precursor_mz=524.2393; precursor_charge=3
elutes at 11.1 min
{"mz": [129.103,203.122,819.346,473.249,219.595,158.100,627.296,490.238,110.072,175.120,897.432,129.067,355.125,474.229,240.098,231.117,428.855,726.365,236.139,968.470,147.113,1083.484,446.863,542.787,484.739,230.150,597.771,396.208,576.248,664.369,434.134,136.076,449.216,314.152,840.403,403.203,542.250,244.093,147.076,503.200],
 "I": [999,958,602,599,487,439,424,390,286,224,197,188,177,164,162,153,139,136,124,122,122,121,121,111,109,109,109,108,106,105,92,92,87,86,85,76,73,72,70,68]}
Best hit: MVEQDAGNVHSNNR [99%]
Chemical formula: C61H99N23O24S; Calculated mass: 1569.6954 Da; Error: +0.4 ppm; Intensity explained: 45%; Observed mass: 1569.696 Da; Stretches of unproven order: M1-V2, E3-Q4
Ion assignments: imm(H) (110.072); int AG (129.067); y(1) (175.120); a(2) (203.122); b(2) (231.117); int QD (244.093); y(5)^2 (314.152); y(3) (403.203); y(8)^2 (449.216); y(9)^2 (484.739); y(4) (490.238); y(10)^2 (542.250); b(11)-NH3^2 (576.248); y(11)-NH3^2 (597.771); y(5) (627.296); y(6) (726.365); y(7) (840.403); y(8) (897.432); y(9) (968.470); y(10) (1083.484)

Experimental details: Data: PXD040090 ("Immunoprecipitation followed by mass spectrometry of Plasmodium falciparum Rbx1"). Sampled organism(s): Plasmodium falciparum 3D7. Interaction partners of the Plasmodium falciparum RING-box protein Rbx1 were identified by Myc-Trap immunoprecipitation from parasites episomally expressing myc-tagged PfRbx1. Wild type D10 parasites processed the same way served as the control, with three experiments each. Recorded for this sample: genotype: episomal PfRbx1-myc expression; treatment: Myc-Trap immunoprecipitation; extract: anti-Myc immunoprecipitate eluate. Proteins were cut into peptides with trypsin. Measured on Q Exactive HF (HCD).